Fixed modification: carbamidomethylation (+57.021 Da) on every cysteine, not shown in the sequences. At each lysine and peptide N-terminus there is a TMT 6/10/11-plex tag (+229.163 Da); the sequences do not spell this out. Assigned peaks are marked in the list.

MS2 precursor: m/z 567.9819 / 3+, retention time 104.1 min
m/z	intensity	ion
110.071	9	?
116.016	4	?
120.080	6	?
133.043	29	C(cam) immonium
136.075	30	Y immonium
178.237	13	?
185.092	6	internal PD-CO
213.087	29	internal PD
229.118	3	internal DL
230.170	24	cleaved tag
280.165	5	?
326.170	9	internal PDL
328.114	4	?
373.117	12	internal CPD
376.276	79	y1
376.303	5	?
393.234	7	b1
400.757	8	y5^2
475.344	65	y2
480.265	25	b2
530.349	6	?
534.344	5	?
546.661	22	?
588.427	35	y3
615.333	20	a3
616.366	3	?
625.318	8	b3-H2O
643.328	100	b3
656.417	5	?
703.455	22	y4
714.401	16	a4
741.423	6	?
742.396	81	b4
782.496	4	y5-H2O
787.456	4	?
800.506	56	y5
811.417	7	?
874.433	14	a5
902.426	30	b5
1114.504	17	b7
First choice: YSYVCPDLVK
Confidence: 99%
Mods: only the fixed ones; Elemental formula: C73[13C]8H126N14[15N]2O21S; Theoretical neutral mass: 1700.9213 Da; Mass error: +1.5 ppm; Matched intensity: 88%; Protein: Actin related protein 3 (ACTR3, A0ABI7YX96); Residues: 401-410; Protein's organism: Felis catus; Precursor neutral mass: 1700.924 Da

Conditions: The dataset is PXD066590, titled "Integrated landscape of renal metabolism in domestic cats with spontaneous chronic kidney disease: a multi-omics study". Sample origin: Felis catus. Recorded for this sample: material: kidney medulla. The protease used was trypsin. Run on Orbitrap Fusion Lumos.